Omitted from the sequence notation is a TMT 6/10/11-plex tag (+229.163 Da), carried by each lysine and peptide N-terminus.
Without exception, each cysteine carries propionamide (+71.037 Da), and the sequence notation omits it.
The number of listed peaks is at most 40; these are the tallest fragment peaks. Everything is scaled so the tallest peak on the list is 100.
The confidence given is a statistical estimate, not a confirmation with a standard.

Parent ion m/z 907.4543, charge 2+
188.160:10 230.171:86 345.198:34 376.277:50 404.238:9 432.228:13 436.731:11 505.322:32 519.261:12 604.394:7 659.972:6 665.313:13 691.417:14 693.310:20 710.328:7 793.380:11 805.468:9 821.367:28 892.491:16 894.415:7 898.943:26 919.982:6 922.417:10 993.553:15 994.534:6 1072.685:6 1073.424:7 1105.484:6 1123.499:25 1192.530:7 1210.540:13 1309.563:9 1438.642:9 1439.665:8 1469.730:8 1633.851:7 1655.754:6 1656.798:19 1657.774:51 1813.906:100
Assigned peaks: {"parent": 1813.906, "intact tag": 230.171, "y1": 376.277, "b1": 345.198, "y2": 505.322, "b5": 821.367, "parent-NH3++": 898.943, "b8": 1123.499, "b4": 693.310, "y6": 892.491, "y7": 993.553, "y4": 691.417, "b2": 432.228, "a4": 665.313, "b9": 1210.540, "b3": 519.261, "a5": 793.380, "b6": 922.417, "b11": 1438.642, "a2": 404.238, "y5": 805.468, "b10": 1309.563, "y11": 1469.730, "y3": 604.394, "b9-H2O": 1192.530, "b8-H2O": 1105.484}
Peptide candidates:
1. DSSCQTSNSVEK, very high
PTMs: only the fixed ones; Calculated mass: 1812.8929 Da; Precursor error: +0.6 ppm; Explained intensity: 79%; Protein: Breast carcinoma-amplified sequence 1 homolog (Bcas1, Q80YN3); Location: 511-522; Taxon: Mus musculus

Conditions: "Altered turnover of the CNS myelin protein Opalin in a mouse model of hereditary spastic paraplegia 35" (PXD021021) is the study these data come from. Organism(s): Mus musculus. Conditions of this sample: material: brain myelin; mixed conditions: wild type and FA2H knockout at 6, 13 and 17 months. Digested with trypsin. Spectrometer: LTQ Orbitrap Velos. Multiply charged fragments may be listed at their singly charged m/z, since the data were charge-deconvoluted.